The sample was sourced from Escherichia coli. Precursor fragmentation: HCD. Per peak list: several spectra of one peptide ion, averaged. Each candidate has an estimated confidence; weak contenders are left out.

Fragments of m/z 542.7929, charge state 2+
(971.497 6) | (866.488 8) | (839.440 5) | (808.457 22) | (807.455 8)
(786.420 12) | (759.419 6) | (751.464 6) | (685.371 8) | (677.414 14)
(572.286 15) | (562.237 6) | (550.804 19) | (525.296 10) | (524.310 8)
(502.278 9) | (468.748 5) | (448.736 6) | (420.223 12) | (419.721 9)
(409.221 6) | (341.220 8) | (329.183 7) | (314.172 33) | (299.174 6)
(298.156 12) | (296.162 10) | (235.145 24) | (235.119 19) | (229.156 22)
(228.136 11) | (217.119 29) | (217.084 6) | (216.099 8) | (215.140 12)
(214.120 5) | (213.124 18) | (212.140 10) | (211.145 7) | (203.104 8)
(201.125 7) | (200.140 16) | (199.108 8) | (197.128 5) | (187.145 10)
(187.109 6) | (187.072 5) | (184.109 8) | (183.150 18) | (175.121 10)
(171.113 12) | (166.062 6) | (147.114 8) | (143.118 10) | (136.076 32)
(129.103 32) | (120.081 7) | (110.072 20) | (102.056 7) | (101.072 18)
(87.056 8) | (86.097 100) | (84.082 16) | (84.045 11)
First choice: LGQTIYYAR
Certainty: weak, 50%
Not ruled out: LGQTLYYAR (weak, 50%)
Assigned peaks under the best match: {"immonium L/I": 86.097, "immonium Y": 136.076, "immonium Q": 101.072, "y4": 572.286, "b2": 171.113, "y6": 786.420, "immonium Q-NH3": 84.045, "y1": 175.121, "a2": 143.118, "y5": 685.371, "y3": 409.221, "y8": 971.497, "b3": 299.174, "y7-H2O(2+)": 448.736, "b7": 839.440}